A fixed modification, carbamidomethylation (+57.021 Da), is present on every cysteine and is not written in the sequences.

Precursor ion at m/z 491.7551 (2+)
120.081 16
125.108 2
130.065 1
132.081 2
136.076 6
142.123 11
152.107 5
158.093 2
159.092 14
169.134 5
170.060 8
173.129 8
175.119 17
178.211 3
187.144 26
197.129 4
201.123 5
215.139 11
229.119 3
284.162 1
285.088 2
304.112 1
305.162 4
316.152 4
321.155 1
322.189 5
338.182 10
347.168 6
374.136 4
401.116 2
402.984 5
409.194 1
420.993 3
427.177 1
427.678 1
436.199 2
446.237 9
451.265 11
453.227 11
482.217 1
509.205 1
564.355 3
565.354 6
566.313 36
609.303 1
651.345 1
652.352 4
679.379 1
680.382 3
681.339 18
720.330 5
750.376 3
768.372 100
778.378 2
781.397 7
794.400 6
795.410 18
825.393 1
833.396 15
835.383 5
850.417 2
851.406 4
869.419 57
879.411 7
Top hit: LTSDLMFR - very strong
Mods: none | Calculated mass: 981.4954 Da | Share of listed intensity explained: 60% | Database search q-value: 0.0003 | Protein match: Uncharacterized protein LOC113505076 (LOC113505076, A0A7E5WT99) | Protein positions: 492-499 | Taxon: Trichoplusia ni | Measured neutral mass: 981.496 Da | Residues the ladder does not order: none
Ions assigned: y6 at 768.37; y7 at 869.42; y4 at 566.31; a2 at 187.14; y5 at 681.34; y1 at 175.12; immonium F at 120.08; y3 at 453.23; b2 at 215.14; y2 at 322.19; DL-28 internal at 201.12; y2-17 at 305.16; y7-18 at 851.41; SDL internal at 316.15; b2-18 at 197.13; DL internal at 229.12; y1-17 at 158.09; y3-17 at 436.20; b3-18 at 284.16; TSD internal at 304.11

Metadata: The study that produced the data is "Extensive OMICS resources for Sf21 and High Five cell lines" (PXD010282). Organisms in this study: Spodoptera frugiperda and Trichoplusia ni. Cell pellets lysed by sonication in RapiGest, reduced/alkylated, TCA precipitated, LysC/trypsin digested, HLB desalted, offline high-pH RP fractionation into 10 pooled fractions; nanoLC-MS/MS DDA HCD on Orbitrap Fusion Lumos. Conditions of this sample: strain: High Five; material: cells; extract: tryptic peptides, high pH reversed-phase prefractionated; method: MaxQuant Andromeda peak list, HCD FTMS. Proteolysis: trypsin. Processing: isotope clusters collapsed and converted to charge 1; other peaks left as measured.